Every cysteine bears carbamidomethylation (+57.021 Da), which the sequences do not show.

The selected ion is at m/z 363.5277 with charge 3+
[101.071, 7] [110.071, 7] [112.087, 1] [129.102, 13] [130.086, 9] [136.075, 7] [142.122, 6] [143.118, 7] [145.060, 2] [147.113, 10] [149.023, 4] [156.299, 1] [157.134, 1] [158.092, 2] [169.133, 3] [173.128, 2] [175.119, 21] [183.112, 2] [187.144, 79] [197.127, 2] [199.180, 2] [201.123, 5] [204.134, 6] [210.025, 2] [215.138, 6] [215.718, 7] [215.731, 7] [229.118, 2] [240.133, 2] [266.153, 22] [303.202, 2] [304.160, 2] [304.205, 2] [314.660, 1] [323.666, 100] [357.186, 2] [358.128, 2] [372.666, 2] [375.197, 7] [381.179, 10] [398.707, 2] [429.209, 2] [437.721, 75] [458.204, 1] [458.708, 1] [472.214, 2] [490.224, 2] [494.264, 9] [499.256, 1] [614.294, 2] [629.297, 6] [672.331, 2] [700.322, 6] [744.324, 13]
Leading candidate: TILDDRAER, confident, 99%
Modified residues: none
Calculated mass: 1087.5622 Da
Precursor mass error: -0.8 ppm
Explained intensity: 74%
Bonds covered: 8 of 8
Protein: Proline--tRNA ligase (proS, B9LA07)
Residues: 510-518
Measured neutral mass: 1087.561 Da
Order not fixed by the main ion series: none
Peak assignments: 175.119 y1, 304.160 y2, 375.197 y3, 266.153 y4^2+, 323.666 y5^2+, 381.179 y6^2+, 437.721 y7^2+, 494.264 y8^2+, 215.138 b2, 158.092 y1-17, 357.186 y3-18, 629.297 y5-17, 314.660 y5-18^2+, 744.324 y6-17, 372.666 y6-17^2+, 429.209 y7-17^2+, 197.127 b2-18, 187.144 a2, 201.123 LD-28 internal, 229.118 LD internal, 472.214 DRAE internal, 112.087 imm R-17

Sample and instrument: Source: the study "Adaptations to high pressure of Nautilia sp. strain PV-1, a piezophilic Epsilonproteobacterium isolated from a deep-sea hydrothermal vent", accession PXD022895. Biological source: Nautilia sp. PV-1. Digest: trypsin. Instrument | Q Exactive HF.